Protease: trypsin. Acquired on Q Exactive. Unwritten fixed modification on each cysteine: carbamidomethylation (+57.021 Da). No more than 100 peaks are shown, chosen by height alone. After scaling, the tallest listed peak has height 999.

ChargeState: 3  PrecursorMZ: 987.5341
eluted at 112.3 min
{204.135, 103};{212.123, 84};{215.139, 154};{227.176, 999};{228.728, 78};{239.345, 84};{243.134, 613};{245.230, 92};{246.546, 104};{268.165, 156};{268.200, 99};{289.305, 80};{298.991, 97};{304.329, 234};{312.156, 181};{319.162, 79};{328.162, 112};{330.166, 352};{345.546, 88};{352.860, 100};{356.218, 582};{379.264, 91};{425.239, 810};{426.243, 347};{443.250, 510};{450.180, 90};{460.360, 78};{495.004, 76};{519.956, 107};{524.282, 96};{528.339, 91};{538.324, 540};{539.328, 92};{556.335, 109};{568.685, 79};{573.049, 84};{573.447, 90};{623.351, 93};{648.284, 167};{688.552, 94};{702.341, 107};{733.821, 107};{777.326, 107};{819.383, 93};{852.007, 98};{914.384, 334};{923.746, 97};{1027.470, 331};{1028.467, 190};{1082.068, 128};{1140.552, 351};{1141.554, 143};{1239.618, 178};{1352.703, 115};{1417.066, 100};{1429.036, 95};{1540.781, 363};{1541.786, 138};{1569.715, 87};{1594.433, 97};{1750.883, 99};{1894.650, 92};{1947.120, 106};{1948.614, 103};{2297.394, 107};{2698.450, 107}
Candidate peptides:
  IIESILEPVAQQVSTLVILHEEAEDGK [near certain]
PTMs: none
Intensity explained: 72%
Backbone bonds with an ion: 15 of 26
Measured neutral mass: 2959.580 Da
Explained peaks:
204.14  y2
215.14  int. TL
227.18  b2
243.13  int. IE
268.17  int. PVA
312.16  int. IES-H2O
319.16  y3
328.16  int. AQQ
330.17  int. IES
356.22  b3
425.24  b4-H2O
426.24  b4-H2O M+1
443.25  b4
524.28  int. PVAQQ
528.34  a5
538.32  b5-H2O
539.33  b5-H2O M+1
556.34  b5
623.35  int. PVAQQV
648.28  y6
777.33  y7
914.38  y8
1027.47  y9
1028.47  y9 M+1
1082.07  y20^2
1140.55  y10
1141.55  y10 M+1
1239.62  y11
1352.70  y12
1540.78  y14
1541.79  y14 M+1
1750.88  y16-NH3